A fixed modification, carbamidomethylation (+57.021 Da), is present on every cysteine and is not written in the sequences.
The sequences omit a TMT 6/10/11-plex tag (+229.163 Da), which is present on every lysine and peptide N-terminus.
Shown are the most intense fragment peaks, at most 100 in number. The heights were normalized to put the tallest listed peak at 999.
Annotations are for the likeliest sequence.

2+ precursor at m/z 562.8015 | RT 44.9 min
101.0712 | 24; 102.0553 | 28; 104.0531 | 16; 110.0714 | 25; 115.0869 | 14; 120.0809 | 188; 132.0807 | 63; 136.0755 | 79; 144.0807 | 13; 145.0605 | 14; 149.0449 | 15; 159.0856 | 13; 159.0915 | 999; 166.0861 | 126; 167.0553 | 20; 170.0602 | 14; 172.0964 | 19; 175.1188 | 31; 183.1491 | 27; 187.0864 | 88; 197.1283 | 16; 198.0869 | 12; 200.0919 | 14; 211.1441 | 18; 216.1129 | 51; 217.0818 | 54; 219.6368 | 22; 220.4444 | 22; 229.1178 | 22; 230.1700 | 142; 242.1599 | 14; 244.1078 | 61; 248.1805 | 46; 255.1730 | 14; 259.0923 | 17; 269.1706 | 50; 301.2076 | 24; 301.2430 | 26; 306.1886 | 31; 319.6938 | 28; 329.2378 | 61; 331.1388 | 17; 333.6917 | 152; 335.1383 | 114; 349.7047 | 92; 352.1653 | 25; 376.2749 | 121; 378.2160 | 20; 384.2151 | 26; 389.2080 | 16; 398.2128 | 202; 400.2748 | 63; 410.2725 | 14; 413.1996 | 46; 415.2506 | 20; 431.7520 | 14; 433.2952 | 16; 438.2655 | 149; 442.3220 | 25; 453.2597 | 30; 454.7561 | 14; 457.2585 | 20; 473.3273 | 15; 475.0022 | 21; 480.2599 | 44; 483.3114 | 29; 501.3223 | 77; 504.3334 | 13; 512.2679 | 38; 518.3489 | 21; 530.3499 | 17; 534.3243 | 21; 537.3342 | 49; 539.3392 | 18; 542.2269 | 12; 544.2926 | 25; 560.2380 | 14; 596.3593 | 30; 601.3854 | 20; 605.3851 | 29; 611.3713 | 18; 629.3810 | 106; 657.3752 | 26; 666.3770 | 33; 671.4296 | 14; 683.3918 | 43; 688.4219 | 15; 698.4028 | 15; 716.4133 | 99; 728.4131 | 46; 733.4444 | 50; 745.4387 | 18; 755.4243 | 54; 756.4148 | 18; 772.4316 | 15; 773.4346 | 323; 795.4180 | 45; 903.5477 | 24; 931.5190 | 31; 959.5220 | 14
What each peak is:
159.0915 → immonium W
773.4346 → b6+
120.0809 → immonium F
230.1700 → tag ion
166.0861 → y1+
629.3810 → b4+
716.4133 → b5+
501.3223 → b3+
400.2748 → b2+
329.2378 → b1+
244.1078 → internal-GW
755.4243 → b6-H2O+
216.1129 → internal-GW-CO
931.5190 → a7+
483.3114 → b3-H2O+
301.2430 → a1+
352.1653 → y2+
101.0712 → immonium Q
601.3854 → a4+
756.4148 → b6-NH3+
611.3713 → b4-H2O+
745.4387 → a6+
331.1388 → internal-SGW
473.3273 → a3+
688.4219 → a5+
698.4028 → b5-H2O+
959.5220 → b7+
145.0605 → internal-SG
Likeliest peptide: VATQSGWF
How sure: 99%
Other possibilities: none
Monoisotopic mass: 1123.5865 Da
Precursor mass error: +1.7 ppm
Precursor neutral mass: 1123.588 Da
Order taken from the database: none

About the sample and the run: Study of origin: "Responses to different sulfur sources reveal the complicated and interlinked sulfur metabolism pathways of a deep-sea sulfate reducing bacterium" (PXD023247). Sample source (organism): Oceanidesulfovibrio marinus. Sample details: run type: fraction series; strain: CS1; material: cells. Digested with trypsin. Spectra were acquired by HCD fragmentation; the instrument was Q Exactive Plus.